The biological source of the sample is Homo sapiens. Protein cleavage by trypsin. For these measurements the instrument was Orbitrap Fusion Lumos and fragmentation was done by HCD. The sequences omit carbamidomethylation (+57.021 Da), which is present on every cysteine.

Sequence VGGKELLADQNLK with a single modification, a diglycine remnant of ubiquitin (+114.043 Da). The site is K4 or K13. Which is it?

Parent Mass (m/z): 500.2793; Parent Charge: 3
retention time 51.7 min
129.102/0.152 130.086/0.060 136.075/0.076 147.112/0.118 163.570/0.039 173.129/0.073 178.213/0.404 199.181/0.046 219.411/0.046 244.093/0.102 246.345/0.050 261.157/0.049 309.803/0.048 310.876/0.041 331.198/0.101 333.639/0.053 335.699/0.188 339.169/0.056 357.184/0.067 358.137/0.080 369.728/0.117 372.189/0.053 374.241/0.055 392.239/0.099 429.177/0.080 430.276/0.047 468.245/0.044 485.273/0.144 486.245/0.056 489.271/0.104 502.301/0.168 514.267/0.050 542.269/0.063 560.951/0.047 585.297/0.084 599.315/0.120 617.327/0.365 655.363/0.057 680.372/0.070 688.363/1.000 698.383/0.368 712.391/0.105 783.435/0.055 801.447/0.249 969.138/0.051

Position of the modification: K4. Written out: VGGK[+114.0429]ELLADQNLK. When tested against y5 at 617.327, y6 at 688.363 and b6 at 698.383, the placement at K4 holds and the placement at K13 does not.

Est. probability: 99%
Peak labels:
| m/z | ion |
|---|---|
| 147.112 | y1 |
| 374.241 | y3 |
| 502.301 | y4 |
| 617.327 | y5 |
| 688.363 | y6 |
| 801.447 | y7 |
| 585.297 | b5 |
| 698.383 | b6 |
| 130.086 | y1-NH3 |
| 485.273 | y4-NH3 |
| 599.315 | y5-H2O |
| 783.435 | y7-H2O |
| 680.372 | b6-H2O |
| 129.102 | a2 |
| 244.093 | internal DQ |
| 358.137 | internal DQN |
| 372.189 | internal K[+114.0429]E |